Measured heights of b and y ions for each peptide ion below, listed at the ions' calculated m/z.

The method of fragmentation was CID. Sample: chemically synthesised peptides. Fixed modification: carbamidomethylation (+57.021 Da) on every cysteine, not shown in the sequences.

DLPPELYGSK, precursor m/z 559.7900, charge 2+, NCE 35
peak 1003.546 1 "y(9)"
peak 972.467 1 "b(9)"
peak 890.462 10 "y(8)"
peak 885.435 1 "b(8)"
peak 828.414 1 "b(7)"
peak 793.409 3 "y(7)"
peak 696.356 1 "y(6)"
peak 665.350 1 "b(6)"
peak 567.314 1 "y(5)"
peak 454.230 1 "y(4)"
peak 445.735 100 "y(8)²⁺"
peak 423.224 1 "b(4)"
peak 397.208 1 "y(7)²⁺"
peak 326.171 1 "b(3)"
peak 291.166 1 "y(3)"
peak 284.160 1 "y(5)²⁺"
peak 234.145 1 "y(2)"
peak 229.118 2 "b(2)"

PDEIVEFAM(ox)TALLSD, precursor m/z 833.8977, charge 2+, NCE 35
peak 1454.708 1 "y(13)"
peak 1446.719 17 "b(13)"
peak 1333.634 68 "b(12)"
peak 1325.666 1 "y(12)"
peak 1220.550 41 "b(11)"
peak 1212.582 20 "y(11)"
peak 1149.513 18 "b(10)"
peak 1113.513 84 "y(10)"
peak 1048.466 27 "b(9)"
peak 984.471 95 "y(9)"
peak 901.430 43 "b(8)"
peak 766.365 54 "y(7)"
peak 683.325 100 "b(6)"
peak 619.330 22 "y(6)"
peak 554.282 70 "b(5)"
peak 518.282 8 "y(5)"
peak 455.214 24 "b(4)"
peak 447.245 13 "y(4)"
peak 342.130 16 "b(3)"
peak 334.161 12 "y(3)"

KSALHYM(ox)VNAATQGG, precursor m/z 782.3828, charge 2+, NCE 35
peak 1435.663 4 "y(14)"
peak 1431.705 1 "b(13)"
peak 1348.631 1 "y(13)"
peak 1303.646 30 "b(12)"
peak 1277.594 3 "y(12)"
peak 1202.599 55 "b(11)"
peak 1164.510 16 "y(11)"
peak 1131.562 23 "b(10)"
peak 1060.524 19 "b(9)"
peak 1027.451 17 "y(10)"
peak 946.482 26 "b(8)"
peak 864.388 8 "y(9)"
peak 847.413 16 "b(7)"
peak 744.867 77 "b(14)²⁺"
peak 718.335 17 "y(14)²⁺"
peak 716.356 100 "b(13)²⁺"
peak 700.378 20 "b(6)"
peak 674.819 1 "y(13)²⁺"
peak 652.327 34 "b(12)²⁺"
peak 639.301 1 "y(12)²⁺"
peak 618.284 13 "y(7)"
peak 601.803 27 "b(11)²⁺"
peak 566.284 5 "b(10)²⁺"
peak 537.314 25 "b(5)"
peak 530.766 1 "b(9)²⁺"
peak 504.241 6 "y(6)"
peak 433.204 7 "y(5)"
peak 424.210 1 "b(7)²⁺"
peak 400.255 9 "b(4)"
peak 362.167 12 "y(4)"
peak 287.171 2 "b(3)"
peak 261.119 6 "y(3)"

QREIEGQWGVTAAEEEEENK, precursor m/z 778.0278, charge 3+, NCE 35
peak 1555.750 1 "b(14)"
peak 1491.660 2 "y(13)"
peak 1355.670 1 "b(12)"
peak 1305.580 10 "y(12)"
peak 1284.633 5 "b(11)"
peak 1248.559 4 "y(11)"
peak 1183.585 19 "b(10)"
peak 1149.491 60 "y(10)"
peak 1102.509 4 "y(19)²⁺"
peak 1084.517 15 "b(9)"
peak 1048.443 50 "y(9)"
peak 1027.496 24 "b(8)"
peak 1024.458 4 "y(18)²⁺"
peak 977.406 100 "y(8)"
peak 971.943 57 "b(17)²⁺"
peak 907.421 95 "b(16)²⁺"
peak 906.369 74 "y(7)"
peak 903.395 5 "y(16)²⁺"
peak 842.900 34 "b(15)²⁺"
peak 841.416 18 "b(7)"
peak 838.874 9 "y(15)²⁺"
peak 778.379 2 "b(14)²⁺"
peak 746.334 40 "y(13)²⁺"
peak 713.857 67 "b(13)²⁺"
peak 678.339 97 "b(12)²⁺"
peak 656.336 20 "b(5)"
peak 653.294 6 "y(12)²⁺"
peak 648.284 40 "y(5)"
peak 642.820 66 "b(11)²⁺"
peak 624.783 9 "y(11)²⁺"
peak 592.296 97 "b(10)²⁺"
peak 575.249 24 "y(10)²⁺"
peak 542.762 20 "b(9)²⁺"
peak 527.294 8 "b(4)"
peak 524.725 4 "y(9)²⁺"
peak 519.241 39 "y(4)"
peak 514.251 22 "b(8)²⁺"
peak 489.207 4 "y(8)²⁺"
peak 421.212 6 "b(7)²⁺"
peak 414.210 3 "b(3)"
peak 390.198 15 "y(3)"
peak 389.167 1 "y(6)²⁺"
peak 357.182 3 "b(6)²⁺"
peak 285.167 2 "b(2)"
peak 264.150 1 "b(4)²⁺"
peak 261.156 10 "y(2)"
peak 260.124 1 "y(4)²⁺"

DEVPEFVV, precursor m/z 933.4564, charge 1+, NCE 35
peak 816.377 100 "b(7)"
peak 717.309 36 "b(6)"
peak 689.387 8 "y(6)"
peak 590.318 82 "y(5)"
peak 570.241 3 "b(5)"
peak 493.266 1 "y(4)"
peak 441.198 1 "b(4)"
peak 364.223 1 "y(3)"
peak 344.145 1 "b(3)"

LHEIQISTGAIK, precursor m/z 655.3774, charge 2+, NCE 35
peak 1196.663 1 "y(11)"
peak 1163.642 7 "b(11)"
peak 1059.604 100 "y(10)"
peak 1050.558 7 "b(10)"
peak 979.521 2 "b(9)"
peak 930.562 45 "y(9)"
peak 922.499 2 "b(8)"
peak 821.452 3 "b(7)"
peak 817.478 31 "y(8)"
peak 734.420 15 "b(6)"
peak 689.419 18 "y(7)"
peak 621.336 12 "b(5)"
peak 598.835 56 "y(11)²⁺"
peak 582.325 1 "b(11)²⁺"
peak 576.335 21 "y(6)"
peak 525.783 2 "b(10)²⁺"
peak 493.277 14 "b(4)"
peak 490.264 2 "b(9)²⁺"
peak 489.303 5 "y(5)"
peak 411.229 1 "b(7)²⁺"
peak 409.243 1 "y(8)²⁺"
peak 388.255 3 "y(4)"
peak 380.193 36 "b(3)"
peak 345.213 1 "y(7)²⁺"
peak 331.234 1 "y(3)"
peak 288.671 1 "y(6)²⁺"
peak 260.197 2 "y(2)"
peak 251.150 41 "b(2)"